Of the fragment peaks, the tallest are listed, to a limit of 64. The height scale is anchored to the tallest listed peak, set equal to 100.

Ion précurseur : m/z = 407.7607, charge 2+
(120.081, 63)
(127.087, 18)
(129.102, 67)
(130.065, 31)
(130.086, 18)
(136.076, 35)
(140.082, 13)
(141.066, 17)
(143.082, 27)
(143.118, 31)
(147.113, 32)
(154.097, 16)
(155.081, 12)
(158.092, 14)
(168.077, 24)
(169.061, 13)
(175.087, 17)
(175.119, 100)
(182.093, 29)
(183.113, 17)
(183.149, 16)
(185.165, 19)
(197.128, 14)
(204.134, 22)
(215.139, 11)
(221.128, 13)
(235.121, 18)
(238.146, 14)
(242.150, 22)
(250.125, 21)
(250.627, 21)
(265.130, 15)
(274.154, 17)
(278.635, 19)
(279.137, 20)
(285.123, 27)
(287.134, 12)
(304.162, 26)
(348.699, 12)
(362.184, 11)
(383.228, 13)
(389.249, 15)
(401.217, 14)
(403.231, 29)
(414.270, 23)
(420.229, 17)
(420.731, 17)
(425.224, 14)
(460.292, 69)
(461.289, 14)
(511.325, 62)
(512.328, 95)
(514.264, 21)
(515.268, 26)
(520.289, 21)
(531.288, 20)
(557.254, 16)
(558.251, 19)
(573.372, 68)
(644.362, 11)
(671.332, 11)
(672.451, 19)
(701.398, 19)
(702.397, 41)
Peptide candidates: {"AAVIALTR": "98%"}
Modifications: none
Elemental formula: C36H67N11O10
Mass error: -0.5 ppm
Order taken from the database: L6-T7
Assigned peaks: 143.082 = b2+; 158.092 = y1-NH3+; 175.119 = y1+; 242.150 = b3+; 389.249 = y3+; 460.292 = y4+; 573.372 = y5+

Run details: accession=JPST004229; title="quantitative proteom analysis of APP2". Species sampled: Arabidopsis thaliana. The proteins underwent trypsin digestion. Spectra were acquired by HCD fragmentation; the instrument was Orbitrap Exploris 480.